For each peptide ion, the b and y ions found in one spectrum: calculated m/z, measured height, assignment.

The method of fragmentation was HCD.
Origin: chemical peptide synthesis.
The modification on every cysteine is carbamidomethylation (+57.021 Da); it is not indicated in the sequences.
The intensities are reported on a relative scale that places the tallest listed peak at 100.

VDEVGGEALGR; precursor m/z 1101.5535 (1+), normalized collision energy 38
175.12 | 60 [y1]
215.10 | 56 [b2]
232.14 | 19 [y2]
344.15 | 100 [b3]
345.22 | 16 [y3]
416.26 | 66 [y4]
443.21 | 11 [b4]
500.24 | 3 [b5]
545.30 | 6 [y5]
557.26 | 6 [b6]
602.33 | 9 [y6]
659.35 | 12 [y7]
686.30 | 8 [b7]
757.34 | 6 [b8]
758.42 | 39 [y8]
870.42 | 3 [b9]
887.46 | 83 [y9]
1002.49 | 4 [y10]

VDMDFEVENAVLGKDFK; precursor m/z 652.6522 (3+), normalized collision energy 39
147.11 | 100 [y1]
215.10 | 67 [b2]
294.18 | 80 [y2]
409.21 | 35 [y3]
537.30 | 17 [y4]
594.32 | 75 [y5]
610.34 | 9 [y11 2+]
707.41 | 81 [y6]
806.48 | 33 [y7]
877.51 | 25 [y8]
991.56 | 27 [y9]
1120.60 | 39 [y10]
1219.67 | 23 [y11]

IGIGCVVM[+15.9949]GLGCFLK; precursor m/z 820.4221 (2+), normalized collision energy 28
147.11 | 30 [y1]
171.11 | 17 [b2]
260.20 | 20 [y2]
284.20 | 16 [b3]
341.22 | 12 [b4]
407.27 | 15 [y3]
501.25 | 12 [b5]
567.30 | 16 [y4]
570.30 | 8 [y10 2+]
600.32 | 22 [b6]
624.32 | 62 [y5]
650.32 | 11 [y11 2+]
678.83 | 35 [y12 2+]
699.39 | 25 [b7]
735.37 | 27 [y13 2+]
737.40 | 13 [y6]
763.88 | 26 [y14 2+]
794.42 | 76 [y7]
846.42 | 12 [b8]
903.44 | 11 [b9]
941.46 | 80 [y8]
1040.53 | 100 [y9]
1139.60 | 46 [y10]
1299.63 | 27 [y11]
1356.65 | 56 [y12]

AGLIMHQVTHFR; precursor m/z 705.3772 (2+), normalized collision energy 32
129.07 | 1 [b2]
175.12 | 17 [y1]
242.15 | 69 [b3]
322.19 | 14 [y2]
355.23 | 24 [b4]
394.21 | 2 [y6 2+]
459.25 | 17 [y3]
462.74 | 55 [y7 2+]
486.27 | 4 [b5]
528.26 | 36 [y8 2+]
544.79 | 1 [b10 2+]
560.29 | 33 [y4]
584.81 | 22 [y9 2+]
618.32 | 1 [b11 2+]
623.33 | 15 [b6]
641.35 | 12 [y10 2+]
659.36 | 44 [y5]
669.86 | 12 [y11 2+]
751.39 | 15 [b7]
787.42 | 79 [y6]
850.46 | 7 [b8]
924.48 | 100 [y7]
951.51 | 4 [b9]
1055.52 | 88 [y8]
1088.57 | 3 [b10]
1168.60 | 15 [y9]
1235.64 | 2 [b11]

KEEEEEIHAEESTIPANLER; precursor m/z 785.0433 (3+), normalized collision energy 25
175.12 | 3 [y1]
350.19 | 11 [y6 2+]
387.19 | 2 [b3]
406.73 | 1 [y7 2+]
512.73 | 18 [b8 2+]
516.23 | 2 [b4]
531.29 | 2 [y4]
548.25 | 12 [b9 2+]
602.33 | 2 [y5]
612.77 | 14 [b10 2+]
677.29 | 19 [b11 2+]
699.38 | 100 [y6]
720.81 | 14 [b12 2+]
733.87 | 8 [y13 2+]
771.33 | 24 [b13 2+]
774.32 | 6 [b6]
790.41 | 7 [y14 2+]
812.46 | 11 [y7]
827.88 | 38 [b14 2+]
887.40 | 6 [b7]
913.51 | 9 [y8]
919.45 | 1 [y16 2+]
1000.54 | 11 [y9]
1024.46 | 3 [b8]
1048.49 | 7 [y18 2+]
1113.01 | 11 [y19 2+]
1129.58 | 6 [y10]
1258.63 | 7 [y11]
1329.66 | 5 [y12]
1654.74 | 1 [b14]